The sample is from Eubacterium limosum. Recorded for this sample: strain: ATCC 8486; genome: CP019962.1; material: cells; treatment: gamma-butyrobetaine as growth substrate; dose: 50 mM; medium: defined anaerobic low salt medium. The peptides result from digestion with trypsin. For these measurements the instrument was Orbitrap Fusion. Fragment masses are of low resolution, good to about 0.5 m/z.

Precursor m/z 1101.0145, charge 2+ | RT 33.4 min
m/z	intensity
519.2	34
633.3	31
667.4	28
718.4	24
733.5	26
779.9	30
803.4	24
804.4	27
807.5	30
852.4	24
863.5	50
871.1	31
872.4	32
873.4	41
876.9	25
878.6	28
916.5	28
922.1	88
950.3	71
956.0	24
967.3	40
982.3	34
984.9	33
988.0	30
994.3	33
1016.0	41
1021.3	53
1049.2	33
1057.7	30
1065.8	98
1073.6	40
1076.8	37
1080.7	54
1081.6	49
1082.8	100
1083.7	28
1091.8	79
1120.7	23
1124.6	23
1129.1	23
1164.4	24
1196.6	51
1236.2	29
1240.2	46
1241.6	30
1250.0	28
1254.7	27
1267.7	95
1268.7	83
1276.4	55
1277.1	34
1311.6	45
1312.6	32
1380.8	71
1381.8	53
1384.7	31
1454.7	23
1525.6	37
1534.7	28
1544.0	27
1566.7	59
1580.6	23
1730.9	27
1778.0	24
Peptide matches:
1) LTGEAYGEIADMSGSSLMNVR | probable
Modified residues: none | Monoisotopic mass: 2200.0140 Da | Error: +0.2 ppm | Bond coverage: 8 of 20 | Protein's organism: Eubacterium limosum | Measured neutral mass: 2200.014 Da
Matched peaks: 519.2 y4; 863.5 y8; 1081.6 y10; 1196.6 y11; 1267.7 y12; 1380.8 y13; 1566.7 y15; 994.3 y19^2; 1120.7 b11; 803.4 b8-H2O; 804.4 b8-NH3; 916.5 b9-H2O; 1454.7 a15; 1091.8 precursor-H2O^2; 1268.7 y12+i; 1381.8 y13+i